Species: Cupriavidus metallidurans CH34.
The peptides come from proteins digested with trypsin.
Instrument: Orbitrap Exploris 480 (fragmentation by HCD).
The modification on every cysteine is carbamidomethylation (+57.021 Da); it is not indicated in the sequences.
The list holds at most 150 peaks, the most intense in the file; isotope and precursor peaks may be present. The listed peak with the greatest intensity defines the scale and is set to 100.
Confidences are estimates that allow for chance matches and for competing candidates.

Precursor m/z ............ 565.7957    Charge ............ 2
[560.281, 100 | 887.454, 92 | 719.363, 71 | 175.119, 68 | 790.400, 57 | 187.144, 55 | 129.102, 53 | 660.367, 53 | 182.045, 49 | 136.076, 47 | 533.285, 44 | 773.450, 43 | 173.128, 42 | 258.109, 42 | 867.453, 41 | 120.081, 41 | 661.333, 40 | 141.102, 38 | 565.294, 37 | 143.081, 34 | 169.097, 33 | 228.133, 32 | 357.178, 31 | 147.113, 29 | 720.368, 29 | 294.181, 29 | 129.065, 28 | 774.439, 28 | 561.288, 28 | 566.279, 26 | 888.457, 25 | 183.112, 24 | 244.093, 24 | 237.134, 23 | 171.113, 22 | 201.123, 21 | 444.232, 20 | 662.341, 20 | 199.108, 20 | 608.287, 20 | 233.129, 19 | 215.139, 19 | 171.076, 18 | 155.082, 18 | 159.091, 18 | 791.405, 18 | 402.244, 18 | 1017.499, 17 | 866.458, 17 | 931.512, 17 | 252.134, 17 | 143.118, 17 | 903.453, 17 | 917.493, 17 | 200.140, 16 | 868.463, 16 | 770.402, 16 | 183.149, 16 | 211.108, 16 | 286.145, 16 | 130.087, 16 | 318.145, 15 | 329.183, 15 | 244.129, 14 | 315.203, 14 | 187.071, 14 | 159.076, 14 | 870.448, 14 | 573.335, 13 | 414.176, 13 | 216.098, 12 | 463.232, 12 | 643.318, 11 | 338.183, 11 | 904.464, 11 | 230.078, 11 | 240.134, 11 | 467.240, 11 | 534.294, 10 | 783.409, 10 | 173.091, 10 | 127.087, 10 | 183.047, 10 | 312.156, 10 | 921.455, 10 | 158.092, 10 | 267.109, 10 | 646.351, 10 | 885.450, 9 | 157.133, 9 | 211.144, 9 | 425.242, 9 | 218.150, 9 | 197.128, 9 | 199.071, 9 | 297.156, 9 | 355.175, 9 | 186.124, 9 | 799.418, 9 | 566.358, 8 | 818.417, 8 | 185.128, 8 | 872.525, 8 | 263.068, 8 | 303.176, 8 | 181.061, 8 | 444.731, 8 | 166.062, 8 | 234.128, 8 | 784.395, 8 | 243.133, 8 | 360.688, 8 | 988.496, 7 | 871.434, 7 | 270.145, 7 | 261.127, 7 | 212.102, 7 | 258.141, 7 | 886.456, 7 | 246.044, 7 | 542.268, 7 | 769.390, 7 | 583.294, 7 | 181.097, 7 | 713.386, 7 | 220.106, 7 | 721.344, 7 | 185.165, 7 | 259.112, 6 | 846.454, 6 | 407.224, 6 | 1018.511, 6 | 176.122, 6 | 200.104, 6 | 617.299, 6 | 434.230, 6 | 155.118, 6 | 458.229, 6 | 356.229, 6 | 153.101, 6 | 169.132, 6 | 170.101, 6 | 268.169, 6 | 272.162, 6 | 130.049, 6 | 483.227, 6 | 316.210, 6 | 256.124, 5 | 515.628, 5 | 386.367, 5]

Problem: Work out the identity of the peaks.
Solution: 175.119 y1 | 303.176 y2 | 402.244 y3 | 533.285 y4 | 719.363 y5 | 790.400 y6 | 887.454 y7 | 444.232 y7^2+ | 988.496 y8 | 143.081 b2 | 244.129 b3 | 158.092 y1-NH3 | 252.134 internal ATP-H2O | 270.145 internal ATP | 355.175 internal PAW | 159.091 imm(W) | 176.122 y1 iso1 | 444.731 y7^2+ iso1 | 720.368 y5 iso1 | 791.405 y6 iso1 | 888.457 y7 iso1

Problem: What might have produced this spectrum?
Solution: AATPAWMVQR 0.90

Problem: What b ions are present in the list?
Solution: b2 and b3.

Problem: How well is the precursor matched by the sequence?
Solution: Theoretical m/z = 565.7924, thus error = +5.8 ppm.